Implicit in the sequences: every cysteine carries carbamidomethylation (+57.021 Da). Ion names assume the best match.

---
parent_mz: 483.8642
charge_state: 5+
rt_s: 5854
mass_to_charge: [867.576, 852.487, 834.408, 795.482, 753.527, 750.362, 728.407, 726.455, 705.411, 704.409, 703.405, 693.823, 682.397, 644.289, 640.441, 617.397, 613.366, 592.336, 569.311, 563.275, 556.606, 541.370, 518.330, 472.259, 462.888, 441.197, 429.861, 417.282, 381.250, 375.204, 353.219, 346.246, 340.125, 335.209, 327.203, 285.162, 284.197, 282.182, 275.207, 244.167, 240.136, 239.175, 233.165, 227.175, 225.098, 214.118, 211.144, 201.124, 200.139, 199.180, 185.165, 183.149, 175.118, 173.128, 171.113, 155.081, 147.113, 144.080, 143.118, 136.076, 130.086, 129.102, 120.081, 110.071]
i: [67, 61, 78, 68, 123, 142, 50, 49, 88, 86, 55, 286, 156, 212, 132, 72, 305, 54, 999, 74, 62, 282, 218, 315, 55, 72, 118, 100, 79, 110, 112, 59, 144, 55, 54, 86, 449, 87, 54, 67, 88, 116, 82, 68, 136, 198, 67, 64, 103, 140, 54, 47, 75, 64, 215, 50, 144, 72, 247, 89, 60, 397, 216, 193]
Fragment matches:
mz,ion
110.071,imm(H)
129.102,y1-H2O
130.086,y1-NH3
147.113,y1
225.098,b2
244.167,y7+++
275.207,y2
340.125,b3
346.246,y3
417.282,y4
429.861,b11+++
462.888,b12+++
518.330,y5
617.397,y6
644.289,b11++
682.397,y13-NH3++
693.823,b12++
750.362,b13++
834.408,b15-H2O++
Leading candidate: SHDPEEAIRHDVIVSIVTAAKK
Confidence in the match: 99%
Mods: none; Molecular formula: C105H175N31O34; Calculated mass: 2414.2918 Da; Matched intensity: 31%; Cleavages seen: 12 of 21; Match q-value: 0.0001; Source protein: Sister chromatid cohesion protein PDS5 homolog B (Pds5b, Q4VA53); Protein's organism: Mus musculus; Observed mass: 2414.285 Da; Order not fixed by the main ion series: S1-H2, P4-D11, V14-S15
Likely interfering peptide: GLLLPPPMK, 2+, precursor 483.30. Ions: b2 171.113, b3 284.197, y3 375.204, y4 472.259, y5 569.311, y7 795.482

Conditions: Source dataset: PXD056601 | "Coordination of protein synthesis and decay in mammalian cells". Organism of origin: Mus musculus. The peptides come from proteins digested with trypsin. Note that the data were acquired on Orbitrap Exploris 480 with HCD fragmentation.